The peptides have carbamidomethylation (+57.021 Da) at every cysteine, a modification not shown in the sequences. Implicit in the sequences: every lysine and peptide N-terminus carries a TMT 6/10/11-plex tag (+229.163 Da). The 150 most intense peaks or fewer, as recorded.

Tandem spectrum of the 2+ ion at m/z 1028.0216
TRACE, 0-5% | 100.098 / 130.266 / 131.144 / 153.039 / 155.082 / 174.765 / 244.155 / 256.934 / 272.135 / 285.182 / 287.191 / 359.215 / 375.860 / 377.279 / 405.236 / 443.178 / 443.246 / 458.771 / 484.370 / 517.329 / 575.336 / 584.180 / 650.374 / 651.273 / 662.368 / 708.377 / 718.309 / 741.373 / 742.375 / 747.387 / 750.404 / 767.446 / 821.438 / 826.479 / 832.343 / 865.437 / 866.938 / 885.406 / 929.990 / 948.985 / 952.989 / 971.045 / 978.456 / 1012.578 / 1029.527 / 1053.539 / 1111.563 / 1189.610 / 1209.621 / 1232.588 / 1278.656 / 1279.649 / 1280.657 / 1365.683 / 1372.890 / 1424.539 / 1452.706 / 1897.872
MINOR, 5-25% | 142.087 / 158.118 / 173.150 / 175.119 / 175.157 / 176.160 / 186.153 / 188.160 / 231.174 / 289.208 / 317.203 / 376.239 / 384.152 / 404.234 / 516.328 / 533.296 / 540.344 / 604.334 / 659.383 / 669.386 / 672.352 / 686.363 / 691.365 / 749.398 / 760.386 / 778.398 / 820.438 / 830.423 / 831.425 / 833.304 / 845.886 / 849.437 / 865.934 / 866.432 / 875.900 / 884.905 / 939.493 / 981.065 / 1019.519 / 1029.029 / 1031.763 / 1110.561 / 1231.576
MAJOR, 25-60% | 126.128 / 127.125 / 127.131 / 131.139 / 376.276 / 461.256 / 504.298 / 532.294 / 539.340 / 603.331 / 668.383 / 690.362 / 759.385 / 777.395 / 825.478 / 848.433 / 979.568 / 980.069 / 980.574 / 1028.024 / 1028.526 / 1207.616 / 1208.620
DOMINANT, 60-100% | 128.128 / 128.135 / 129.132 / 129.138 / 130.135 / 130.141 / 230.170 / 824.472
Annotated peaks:
tag reporter	126.13
tag reporter	127.13
tag reporter	127.13
tag reporter	128.13
tag reporter	128.14
tag reporter	129.13
tag reporter	129.14
tag reporter	130.14
tag reporter	130.14
tag reporter	131.14
tag reporter	131.14
internal PG	155.08
intact tag	230.17
intact tag isotope	231.17
a1	289.21
b1	317.20
a2	376.24
y1	376.28
y1 isotope	377.28
internal PGGGD	384.15
b2	404.23
b2 isotope	405.24
b3-H2O	443.25
b3	461.26
a4	504.30
b4	532.29
b4 isotope	533.30
y2	539.34
y2 isotope	540.34
a5	575.34
b5	603.33
b5 isotope	604.33
y3-H2O	650.37
a6	662.37
y3	668.38
y3 isotope	669.39
b6-H2O	672.35
b6	690.36
b6 isotope	691.37
a7	749.40
a7 isotope	750.40
b7-H2O	759.39
b7-H2O isotope	760.39
y4	767.45
b7	777.40
b7 isotope	778.40
a8	820.44
a8 isotope	821.44
y5	824.47
y5 isotope	825.48
y5 2nd isotope	826.48
b8-H2O	830.42
b8-H2O isotope	831.43
b8	848.43
b8 isotope	849.44
y6	939.49
prec-NH3++	1019.52
prec++	1028.02
prec++ isotope	1028.53
prec++ 2nd isotope	1029.03
prec++ 3rd isotope	1029.53
y8	1053.54
y9	1110.56
y9 isotope	1111.56
y10-H2O	1189.61
y10	1207.62
y10 isotope	1208.62
y10 2nd isotope	1209.62
b13	1231.58
b13 isotope	1232.59
y11	1278.66
y11 isotope	1279.65
y11 2nd isotope	1280.66
y12	1365.68
y13	1452.71
Proposed peptide: SSGAASSAPGGGDGVEYK
Confidence: 99%
Mods: only the fixed ones
Chemical formula: C81[13C]8H141N21[15N]2O32
Calculated mass: 2054.0322 Da
Share of listed intensity explained: 82%
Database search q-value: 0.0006
Protein match: RNA-binding protein 15 (Rbm15, Q0VBL3)
Protein positions: 152-169
Measured neutral mass: 2054.029 Da
Order not fixed by the main ion series: none

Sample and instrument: Material from Mus musculus was analysed. Sample details: strain: C57BL/6 background; material: tibialis anterior muscle; health: mixed: healthy and Duchenne muscular dystrophy models; time: 16 weeks of age; multiplexed genotypes: wild type, mdx, mdx52 (3 mice each); fraction: IEF fraction 44. Digestion protease: trypsin. Recorded with HCD fragmentation (instrument: Q Exactive).